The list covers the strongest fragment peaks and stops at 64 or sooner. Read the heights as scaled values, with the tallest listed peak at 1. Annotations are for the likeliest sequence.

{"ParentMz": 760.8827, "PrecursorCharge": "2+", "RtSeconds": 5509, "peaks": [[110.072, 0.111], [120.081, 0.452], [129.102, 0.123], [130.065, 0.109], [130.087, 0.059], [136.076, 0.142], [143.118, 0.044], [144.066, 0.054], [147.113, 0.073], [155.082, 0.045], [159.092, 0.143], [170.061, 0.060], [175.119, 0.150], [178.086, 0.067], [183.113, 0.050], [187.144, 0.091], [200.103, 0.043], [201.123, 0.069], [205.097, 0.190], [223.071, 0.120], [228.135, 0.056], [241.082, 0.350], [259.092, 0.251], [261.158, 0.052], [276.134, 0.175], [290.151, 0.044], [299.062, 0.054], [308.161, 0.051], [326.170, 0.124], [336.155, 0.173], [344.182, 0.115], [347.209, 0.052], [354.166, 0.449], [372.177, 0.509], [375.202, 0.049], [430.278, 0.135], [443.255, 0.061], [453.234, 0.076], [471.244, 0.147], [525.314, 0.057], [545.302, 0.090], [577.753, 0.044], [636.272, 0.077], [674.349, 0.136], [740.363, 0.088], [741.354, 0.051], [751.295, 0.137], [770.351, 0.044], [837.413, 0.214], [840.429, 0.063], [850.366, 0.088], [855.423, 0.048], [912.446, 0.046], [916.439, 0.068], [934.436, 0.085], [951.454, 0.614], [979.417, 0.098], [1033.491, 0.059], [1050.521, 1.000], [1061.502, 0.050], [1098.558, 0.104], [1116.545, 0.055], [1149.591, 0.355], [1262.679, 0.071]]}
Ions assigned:
136.076: imm(Y)
144.066: a1
175.119: y1
183.113: SL-H2O internal
201.123: SL internal
241.082: b2-H2O
259.092: b2
344.182: a3
354.166: b3-H2O
372.177: b3
430.278: y4
453.234: b4-H2O
471.244: b4
545.302: y5
674.349: y6
837.413: y7
934.436: y8-NH3
951.454: y8
1033.491: y9-NH3
1050.521: y9
1149.591: y10
1262.679: y11
Best candidate: (ac)-ESLVVNYEDLAAR
Estimated confidence: 85%
Alternative assignments: none close
Modified residues: acetylation on the N-terminus; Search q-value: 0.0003; Source protein: DNA replication licensing factor MCM2 (Mcm2, P97310); Protein positions: 228-240; Measured neutral mass: 1519.751 Da; Residues the ladder does not order: E1-S2, L10-A12

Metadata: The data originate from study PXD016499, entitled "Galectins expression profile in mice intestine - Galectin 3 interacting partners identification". The sample originates from Mus musculus. The study asks whether glycolipid- and galectin-driven (GL-Lect) endocytosis operates in mouse intestinal enterocytes. Galectins in jejunum enterocyte lysates were enriched with lactose beads and identified by MS. His-tagged galectin-3 bound to jejunum (versus PBS alone) was pulled down with Ni-NTA to identify its binding partners. Sample details: strain: C57BL/6; material: jejunum enterocytes. Digest: trypsin. The fragments were produced by HCD.